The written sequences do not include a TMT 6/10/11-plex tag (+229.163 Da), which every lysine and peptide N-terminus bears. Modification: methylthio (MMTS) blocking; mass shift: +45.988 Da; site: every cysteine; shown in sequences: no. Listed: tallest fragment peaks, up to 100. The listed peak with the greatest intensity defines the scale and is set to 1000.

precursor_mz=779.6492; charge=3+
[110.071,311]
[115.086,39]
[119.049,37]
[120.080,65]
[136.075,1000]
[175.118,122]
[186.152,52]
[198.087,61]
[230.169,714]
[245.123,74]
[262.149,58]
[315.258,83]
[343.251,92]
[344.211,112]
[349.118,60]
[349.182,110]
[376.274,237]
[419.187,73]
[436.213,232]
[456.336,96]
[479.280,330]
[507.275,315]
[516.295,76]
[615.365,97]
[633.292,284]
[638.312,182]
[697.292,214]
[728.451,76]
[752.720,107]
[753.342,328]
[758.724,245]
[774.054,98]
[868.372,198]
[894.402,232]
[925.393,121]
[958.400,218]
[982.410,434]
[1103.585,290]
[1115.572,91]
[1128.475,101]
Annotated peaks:
| m/z | ion |
|---|---|
| 175.12 | y1 |
| 262.15 | y2 |
| 349.18 | y3 |
| 436.21 | y4 |
| 697.29 | y6 |
| 958.40 | y8 |
| 344.21 | b2 |
| 507.28 | b3 |
| 638.31 | b4 |
| 753.34 | b5 |
| 868.37 | b6 |
| 925.39 | b7 |
| 982.41 | b8 |
| 245.12 | y2-NH3 |
| 419.19 | y4-NH3 |
| 633.29 | y6-CH4SO |
| 894.40 | y8-CH4SO |
| 1128.48 | y10-CH4SO |
| 479.28 | a3 |
| 349.12 | int(SM(+15.99)N) |
| 120.08 | imm. F |
| 136.08 | imm. Y |
| 230.17 | tag ion |
Candidate peptides: {"GGYMDDGGYSM(+15.99)NFNM(+15.99)SSSR": "99%"}
PTMs: oxidation on M11 and oxidation on M15; Chemical formula: C92[13C]4H142N25[15N]O36S3; Monoisotopic mass: 2335.9347 Da; Error: -3.8 ppm; Bonds covered: 13 of 18

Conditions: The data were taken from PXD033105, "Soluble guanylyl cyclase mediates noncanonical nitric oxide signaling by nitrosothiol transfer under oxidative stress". The study's record names Mus musculus and Rattus norvegicus. The study asks how soluble guanylyl cyclase (GC1) alpha subunit transfers nitrosothiols to other proteins (transnitrosation) under oxidative stress, including to oxidized thioredoxin 1 and RhoA. Cysteine S-nitrosation targets were identified by TMT-labelled quantitative proteomics with biotin-switch enrichment of modified peptides. Proteins were subjected to digestion with trypsin. Mass spectrometer used: Q Exactive HF.